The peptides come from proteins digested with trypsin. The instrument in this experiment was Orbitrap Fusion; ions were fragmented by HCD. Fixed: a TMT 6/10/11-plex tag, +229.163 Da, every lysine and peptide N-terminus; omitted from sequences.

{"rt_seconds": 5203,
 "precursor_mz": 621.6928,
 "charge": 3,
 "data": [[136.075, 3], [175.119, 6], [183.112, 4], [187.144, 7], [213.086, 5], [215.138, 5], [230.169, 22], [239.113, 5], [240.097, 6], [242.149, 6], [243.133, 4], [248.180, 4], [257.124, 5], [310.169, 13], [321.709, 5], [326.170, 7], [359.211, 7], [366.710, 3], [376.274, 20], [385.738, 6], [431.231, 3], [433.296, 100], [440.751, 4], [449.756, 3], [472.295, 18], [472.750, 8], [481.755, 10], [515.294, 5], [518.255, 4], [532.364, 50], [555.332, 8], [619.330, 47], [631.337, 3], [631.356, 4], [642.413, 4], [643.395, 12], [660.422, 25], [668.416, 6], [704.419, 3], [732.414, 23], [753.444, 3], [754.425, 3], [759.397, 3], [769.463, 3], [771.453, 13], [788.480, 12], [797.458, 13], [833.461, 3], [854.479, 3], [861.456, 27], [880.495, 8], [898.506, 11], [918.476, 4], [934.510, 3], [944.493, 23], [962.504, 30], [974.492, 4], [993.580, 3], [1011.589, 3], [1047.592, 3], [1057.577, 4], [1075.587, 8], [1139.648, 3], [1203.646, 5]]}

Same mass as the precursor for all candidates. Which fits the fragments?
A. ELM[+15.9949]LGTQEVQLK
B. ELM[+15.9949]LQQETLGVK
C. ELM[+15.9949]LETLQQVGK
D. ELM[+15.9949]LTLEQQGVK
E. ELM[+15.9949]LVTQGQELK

Answer: C

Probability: 0.99
Assignments:
m/z 433.30: y2+
m/z 532.36: y3+
m/z 619.33: b3+
m/z 962.50: b6+
m/z 861.46: b5+
m/z 660.42: y4+
m/z 944.49: b6-H2O+
m/z 732.41: b4+
m/z 230.17: intact tag
m/z 376.27: y1+
m/z 472.30: b2+
m/z 771.45: y5-NH3+
m/z 797.46: b5-CH4SO+
m/z 788.48: y5+
m/z 643.40: y4-NH3+
m/z 898.51: b6-CH4SO+
m/z 555.33: b3-CH4SO+
m/z 1075.59: b7+
m/z 359.21: b1+
m/z 187.14: int TL-CO
m/z 668.42: b4-CH4SO+
m/z 242.15: int LQ
m/z 257.12: int QQ
m/z 215.14: int TL
m/z 1203.65: b8+
m/z 1057.58: b7-H2O+
m/z 642.41: y4-H2O+
m/z 243.13: int LE
m/z 934.51: a6+
m/z 1011.59: b7-CH4SO+
m/z 833.46: a5+
m/z 704.42: a4+
m/z 1047.59: a7+
m/z 1139.65: b8-CH4SO+